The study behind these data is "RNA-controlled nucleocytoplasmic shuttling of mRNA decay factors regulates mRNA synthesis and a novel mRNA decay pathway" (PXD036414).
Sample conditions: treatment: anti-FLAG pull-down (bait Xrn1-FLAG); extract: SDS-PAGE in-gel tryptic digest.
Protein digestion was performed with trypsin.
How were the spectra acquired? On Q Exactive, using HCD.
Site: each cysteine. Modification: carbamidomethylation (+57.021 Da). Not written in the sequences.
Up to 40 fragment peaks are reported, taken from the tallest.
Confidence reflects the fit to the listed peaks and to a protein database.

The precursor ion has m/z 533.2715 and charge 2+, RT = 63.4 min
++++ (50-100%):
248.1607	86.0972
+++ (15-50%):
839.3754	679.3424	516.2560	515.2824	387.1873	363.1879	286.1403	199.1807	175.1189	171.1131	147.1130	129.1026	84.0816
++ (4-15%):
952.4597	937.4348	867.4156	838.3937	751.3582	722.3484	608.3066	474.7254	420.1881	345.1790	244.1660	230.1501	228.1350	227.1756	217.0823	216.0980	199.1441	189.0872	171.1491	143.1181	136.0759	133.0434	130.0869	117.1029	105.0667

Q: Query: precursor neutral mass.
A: 1064.528 Da, the result of (m/z minus 1.00728) times 2.

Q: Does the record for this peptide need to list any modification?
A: None to report.

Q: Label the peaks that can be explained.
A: {"y1 +K": 147.11, "y2 +P": 244.17, "y5 +YNS": 608.31, "y6 +A": 679.34, "y7 +C": 839.38, "y7²⁺": 420.19, "y8 +L": 952.46, "b2 +IL": 227.18, "y1-H2O": 129.10, "y1-NH3": 130.09, "a2": 199.18, "immonium K-NH3": 84.08, "immonium L/I": 86.10, "immonium C(cam)": 133.04, "immonium Y": 136.08}

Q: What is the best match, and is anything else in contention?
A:
- ILCAYNSPK - 90%

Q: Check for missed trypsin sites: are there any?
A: The peptide contains none.

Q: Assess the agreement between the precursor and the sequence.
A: By calculation the m/z is 533.2735, which means an error of -3.8 ppm.

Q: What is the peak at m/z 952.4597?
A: The signal at m/z 952.4597 is annotated y8: the last 8 residues (LCAYNSPK), charge 1+.

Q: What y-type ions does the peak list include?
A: y1, y2, y5, y6, y7 and y8.